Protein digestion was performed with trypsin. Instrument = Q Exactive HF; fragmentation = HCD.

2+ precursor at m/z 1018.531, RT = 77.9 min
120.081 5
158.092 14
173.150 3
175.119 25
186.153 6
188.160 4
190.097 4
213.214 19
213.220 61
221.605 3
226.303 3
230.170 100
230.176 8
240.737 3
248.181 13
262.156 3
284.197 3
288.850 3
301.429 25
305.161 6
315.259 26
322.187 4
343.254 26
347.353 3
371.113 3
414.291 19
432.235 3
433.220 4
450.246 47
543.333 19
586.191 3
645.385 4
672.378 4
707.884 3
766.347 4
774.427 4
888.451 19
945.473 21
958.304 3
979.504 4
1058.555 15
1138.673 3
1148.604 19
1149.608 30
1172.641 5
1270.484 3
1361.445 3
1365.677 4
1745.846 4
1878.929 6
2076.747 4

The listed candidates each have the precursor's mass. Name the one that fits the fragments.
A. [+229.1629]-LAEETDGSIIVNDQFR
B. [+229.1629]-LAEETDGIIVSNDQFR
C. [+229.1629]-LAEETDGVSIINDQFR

Pick B, [+229.1629]-LAEETDGIIVSNDQFR. Compare the matched b and y ions: 10 for A, 12 for B and 10 for C.

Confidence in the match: secure
Assignments:
m/z 120.081: imm. F
m/z 158.092: y(1)-NH3
m/z 175.119: y(1)
m/z 230.170: whole tag
m/z 284.197: int(GII)
m/z 305.161: y(2)-NH3
m/z 315.259: a(1)
m/z 322.187: y(2)
m/z 343.254: b(1)
m/z 414.291: b(2)
m/z 432.235: y(3)-H2O
m/z 433.220: y(3)-NH3
m/z 450.246: y(3)
m/z 543.333: b(3)
m/z 672.378: b(4)
m/z 766.347: y(6)
m/z 888.451: b(6)
m/z 945.473: b(7)
m/z 1058.555: b(8)
m/z 1148.604: y(10)